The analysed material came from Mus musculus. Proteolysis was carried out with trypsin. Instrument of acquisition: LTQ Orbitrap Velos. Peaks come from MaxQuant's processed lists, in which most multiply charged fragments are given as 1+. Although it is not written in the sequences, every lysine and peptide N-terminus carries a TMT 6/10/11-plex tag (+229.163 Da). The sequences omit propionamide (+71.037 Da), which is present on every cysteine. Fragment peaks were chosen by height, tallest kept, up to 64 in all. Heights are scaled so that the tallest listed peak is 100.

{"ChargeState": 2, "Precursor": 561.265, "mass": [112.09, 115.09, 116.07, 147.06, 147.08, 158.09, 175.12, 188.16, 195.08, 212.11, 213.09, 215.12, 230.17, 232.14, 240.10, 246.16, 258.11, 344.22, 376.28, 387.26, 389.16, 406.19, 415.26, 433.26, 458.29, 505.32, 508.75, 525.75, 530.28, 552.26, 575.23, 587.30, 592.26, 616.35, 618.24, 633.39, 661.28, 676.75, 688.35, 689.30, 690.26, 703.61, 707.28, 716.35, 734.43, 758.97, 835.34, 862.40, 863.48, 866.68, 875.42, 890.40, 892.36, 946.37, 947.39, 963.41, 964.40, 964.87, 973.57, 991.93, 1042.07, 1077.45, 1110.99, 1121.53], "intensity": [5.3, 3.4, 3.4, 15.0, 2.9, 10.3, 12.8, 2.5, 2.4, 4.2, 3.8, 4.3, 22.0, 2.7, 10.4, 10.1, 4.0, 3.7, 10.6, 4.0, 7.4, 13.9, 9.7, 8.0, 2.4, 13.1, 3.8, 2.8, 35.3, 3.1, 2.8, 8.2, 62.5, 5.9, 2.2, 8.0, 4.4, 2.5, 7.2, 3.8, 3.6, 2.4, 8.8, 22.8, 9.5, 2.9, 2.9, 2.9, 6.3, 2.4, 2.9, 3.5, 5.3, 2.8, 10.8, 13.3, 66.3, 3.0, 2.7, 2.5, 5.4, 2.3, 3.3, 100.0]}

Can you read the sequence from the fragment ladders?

Converting the precursor at m/z 561.265 (2+) to neutral mass gives 1120.515 Da.

y ions read from the C-terminal end; the starting point is water plus a proton (19.018):
y1 175.12: +156.10 = R
y2 232.14: +57.02 = G
y3 406.19: +174.05 = C(+71.04)
y? 592.26: +186.07 = tentatively W, or A + D, or E + G, order unknown
y? 707.28: +115.02 = possibly D
y? 835.34: +128.06 = tentatively Q, or A + G, order unknown
Delta mass, final y ion to intact peptide (MH+): 286.18 = G with the terminal +229.16

From the N-terminus, the b series, with one proton (1.007) as its origin:
b? 344.22: +343.21 = possibly N, or G + G, after taking off the terminal +229.16
b? 415.26: +71.04 = A
b? 530.28: +115.02 = possibly D
b? 587.30: +57.02 = G
b? 716.35: +129.05 = E
b? 890.40: +174.05 = C(+71.04)
From the final b ion to the whole peptide (MH+ minus water): 213.11 = tentatively G + R, or N + V, order unknown

The complement of y 835.34 lies 57.03 from b 344.22: G

Reading, N- to C-terminus: GGA(115.02 Da)GECGR (unresolved stretches are given as masses).

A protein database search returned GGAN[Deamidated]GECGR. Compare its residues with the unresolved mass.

115.02 Da is N[Deamidated], whose residues add up to 115.027.
Total: 1120.513 Da calculated, 1120.515 Da from the precursor.

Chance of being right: 99%
Fragment assignments:
  112.09 imm R-NH3
  158.09 y1-NH3
  175.12 y1
  215.12 y2-NH3
  230.17 intact tag
  232.14 y2
  344.22 b2
  387.26 a3
  389.16 y3-NH3
  406.19 y3
  415.26 b3
  530.28 b4
  552.26 precursor-H2O++
  575.23 y5-NH3
  587.30 b5
  592.26 y5
  688.35 a6
  690.26 y6-NH3
  707.28 y6
  716.35 b6
  835.34 y8
  862.40 a7
  890.40 b7
  1121.53 precursor